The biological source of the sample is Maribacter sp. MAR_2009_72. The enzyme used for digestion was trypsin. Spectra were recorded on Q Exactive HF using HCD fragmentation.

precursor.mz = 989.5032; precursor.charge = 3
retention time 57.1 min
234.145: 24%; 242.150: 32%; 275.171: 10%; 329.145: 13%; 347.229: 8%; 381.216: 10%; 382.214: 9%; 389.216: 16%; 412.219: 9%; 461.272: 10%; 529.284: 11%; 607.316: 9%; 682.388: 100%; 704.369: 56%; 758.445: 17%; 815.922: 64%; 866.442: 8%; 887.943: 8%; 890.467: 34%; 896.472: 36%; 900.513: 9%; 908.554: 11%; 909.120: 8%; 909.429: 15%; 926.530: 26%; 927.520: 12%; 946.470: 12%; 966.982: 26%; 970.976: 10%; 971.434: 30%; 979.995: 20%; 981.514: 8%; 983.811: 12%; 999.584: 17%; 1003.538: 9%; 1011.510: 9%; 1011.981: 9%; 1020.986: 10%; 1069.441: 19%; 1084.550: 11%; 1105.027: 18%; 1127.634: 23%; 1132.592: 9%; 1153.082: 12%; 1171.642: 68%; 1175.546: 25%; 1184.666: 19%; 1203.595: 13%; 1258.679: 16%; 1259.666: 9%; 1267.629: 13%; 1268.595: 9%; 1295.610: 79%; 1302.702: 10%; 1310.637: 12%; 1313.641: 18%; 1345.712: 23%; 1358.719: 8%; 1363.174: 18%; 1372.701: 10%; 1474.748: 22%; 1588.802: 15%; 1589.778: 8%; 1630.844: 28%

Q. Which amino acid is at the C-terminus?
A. That is lysine (K).

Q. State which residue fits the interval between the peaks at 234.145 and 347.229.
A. Delta = 113.084; match: leucine or isoleucine (L/I) (residue mass 113.084).

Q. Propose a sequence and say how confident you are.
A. LQVGYTHFNDYRNPFSTPAPSINISK
Probability: 0.99

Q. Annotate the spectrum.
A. 234.145 = y2, 347.229 = y3, 461.272 = y4, 758.445 = y7, 926.530 = y9, 1358.719 = y13, 896.472 = y16 2+, 1084.550 = y19 2+, 1153.082 = y20 2+, 1203.595 = y21 2+, 1313.641 = y23 2+, 1363.174 = y24 2+, 909.120 = y24 3+, 242.150 = b2, 946.470 = b8, 1175.546 = b10, 1020.986 = b17 2+, 1105.027 = b19 2+, 1310.637 = b23 2+, 381.216 = b4-NH3, 1011.981 = b17-H2O 2+, 983.811 = p-NH3 3+, 412.219 = int. PSIN